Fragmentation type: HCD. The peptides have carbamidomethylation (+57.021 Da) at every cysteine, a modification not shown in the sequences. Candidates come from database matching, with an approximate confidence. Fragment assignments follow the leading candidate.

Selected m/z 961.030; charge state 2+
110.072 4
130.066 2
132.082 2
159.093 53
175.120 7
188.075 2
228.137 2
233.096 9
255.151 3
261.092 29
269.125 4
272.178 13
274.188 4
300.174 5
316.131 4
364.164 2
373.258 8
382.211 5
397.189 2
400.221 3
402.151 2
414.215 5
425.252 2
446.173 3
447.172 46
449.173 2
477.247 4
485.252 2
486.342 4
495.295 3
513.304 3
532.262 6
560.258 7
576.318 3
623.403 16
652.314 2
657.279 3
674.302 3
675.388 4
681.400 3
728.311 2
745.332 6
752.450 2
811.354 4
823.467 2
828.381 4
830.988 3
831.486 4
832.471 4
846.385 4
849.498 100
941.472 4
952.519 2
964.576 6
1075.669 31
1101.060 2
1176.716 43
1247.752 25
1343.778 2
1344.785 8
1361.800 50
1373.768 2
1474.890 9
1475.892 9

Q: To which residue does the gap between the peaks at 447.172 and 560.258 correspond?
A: Peak-to-peak difference 113.086; matches leucine or isoleucine (L/I), residue mass 113.084.

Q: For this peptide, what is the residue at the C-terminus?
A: Arginine [R].

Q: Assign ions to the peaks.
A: [(110.07, "H immonium"), (159.09, "W immonium"), (175.12, "y1"), (228.14, "int IN"), (233.10, "a2"), (261.09, "b2"), (272.18, "int WI-CO"), (274.19, "y2"), (300.17, "int WI"), (316.13, "int EW"), (364.16, "int PEH"), (373.26, "y3"), (400.22, "int INAT"), (414.22, "int WIN"), (447.17, "b3"), (477.25, "int LPEH"), (485.25, "int WINA"), (486.34, "y4"), (532.26, "a4"), (560.26, "b4"), (576.32, "int PEHIV"), (623.40, "y5"), (657.28, "b5-NH3"), (674.30, "b5"), (675.39, "int PEHIVV"), (681.40, "y12^2"), (728.31, "b6-NH3"), (745.33, "b6"), (752.45, "y6"), (828.38, "b7-H2O"), (830.99, "y14^2"), (831.49, "y7-H2O"), (832.47, "y7-NH3"), (846.39, "b7"), (849.50, "y7"), (952.52, "precursor-NH3^2"), (1075.67, "y9"), (1176.72, "y10"), (1247.75, "y11"), (1343.78, "y12-H2O"), (1344.79, "y12-NH3"), (1361.80, "y12"), (1474.89, "y13"), (1475.89, "y13+i")]

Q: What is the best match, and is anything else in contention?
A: MEWINATLLPEHIVVR
Match confidence: confident
Not ruled out: none close

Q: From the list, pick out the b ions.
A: b2, b3, b4, b5, b6 and b7.

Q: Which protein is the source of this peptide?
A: Gamma-parvin (PARVG, Q9HBI0), residues 51 to 66.

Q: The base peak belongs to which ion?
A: The ion at m/z 849.498 is y7, corresponding to the last 7 residues (PEHIVVR), charge 1+.

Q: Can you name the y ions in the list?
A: y1, y2, y3, y4, y5, y6, y7, y9, y10, y11, y12, y13 and y14.